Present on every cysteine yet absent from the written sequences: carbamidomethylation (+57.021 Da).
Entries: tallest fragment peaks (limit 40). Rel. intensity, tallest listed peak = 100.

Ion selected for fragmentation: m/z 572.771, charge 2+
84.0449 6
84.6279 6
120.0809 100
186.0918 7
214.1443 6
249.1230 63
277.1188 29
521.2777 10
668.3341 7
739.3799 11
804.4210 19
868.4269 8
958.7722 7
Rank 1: FEEAFNM(ox)LK - 0.99
PTMs: oxidation on M7 | Elemental formula: C52H77N11O16S | Calculated monoisotopic mass: 1143.5270 Da | Matched intensity: 91% | Bonds covered: 4 of 8 | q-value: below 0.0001
Peaks accounted for:
m/z 84.0449: imm E-H2O
m/z 120.0809: imm F
m/z 249.1230: a2+
m/z 277.1188: b2+
m/z 521.2777: y4+
m/z 668.3341: y5+
m/z 739.3799: y6+
m/z 804.4210: y7-CH4SO+
m/z 868.4269: y7+

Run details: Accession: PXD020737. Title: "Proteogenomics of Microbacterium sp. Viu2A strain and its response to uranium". organism=Microbacterium sp. The sample: strain: Viu2A. Digestion protease: trypsin. The measurements were made on Q Exactive HF.